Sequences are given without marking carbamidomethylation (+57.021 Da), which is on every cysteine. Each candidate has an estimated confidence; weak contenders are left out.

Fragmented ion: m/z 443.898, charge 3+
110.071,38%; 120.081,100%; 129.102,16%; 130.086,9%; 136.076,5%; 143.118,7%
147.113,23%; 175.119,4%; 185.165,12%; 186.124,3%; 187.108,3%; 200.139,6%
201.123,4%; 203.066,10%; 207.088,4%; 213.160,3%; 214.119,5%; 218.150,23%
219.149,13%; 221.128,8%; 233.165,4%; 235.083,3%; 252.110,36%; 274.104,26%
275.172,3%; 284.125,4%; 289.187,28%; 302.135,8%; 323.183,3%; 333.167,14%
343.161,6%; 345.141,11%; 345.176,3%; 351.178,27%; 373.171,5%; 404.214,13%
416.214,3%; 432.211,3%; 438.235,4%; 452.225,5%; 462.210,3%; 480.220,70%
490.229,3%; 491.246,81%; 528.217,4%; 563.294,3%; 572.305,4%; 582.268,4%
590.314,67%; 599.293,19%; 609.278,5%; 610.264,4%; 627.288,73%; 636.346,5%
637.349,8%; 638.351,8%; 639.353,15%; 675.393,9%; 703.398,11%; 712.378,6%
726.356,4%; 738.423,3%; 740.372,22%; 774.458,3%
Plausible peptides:
1. HNVEFLVSDAAK (99%)
Theoretical neutral mass: 1328.6725 Da; Bonds covered: 10 of 11; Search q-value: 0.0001; Order taken from the database: H1-N2
What each peak is: 147.113: y_1 +K, 218.150: y_2 +A, 289.187: y_3 +A, 404.214: y_4 +D, 491.246: y_5 +S, 590.314: y_6 +V, 703.398: y_7 +L, 252.110: b_2 +HN, 351.178: b_3 +V, 480.220: b_4 +E, 627.288: b_5 +F, 740.372: b_6 +L, 129.102: y_1-H2O, 130.086: y_1-NH3, 200.139: y_2-H2O, 201.123: y_2-NH3, 572.305: y_6-H2O, 235.083: b_2-NH3, 333.167: b_3-H2O, 462.210: b_4-H2O, 609.278: b_5-H2O, 610.264: b_5-NH3, 323.183: a_3, 452.225: a_4, 599.293: a_5, 712.378: a_6, 185.165: LV-CO internal, 186.124: NV-CO internal, 187.108: VS internal, 203.066: SD internal, 213.160: LV internal, 214.119: NV internal, 274.104: SDA internal, 284.125: VSD-H2O internal, 302.135: VSD internal, 343.161: NVE internal, 345.141: SDAA internal, 373.171: VSDA internal, 490.229: NVEF internal, 110.071: H immonium, 120.081: F immonium

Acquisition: Proteins were cut into peptides with trypsin. Setup: Orbitrap Exploris 480, HCD.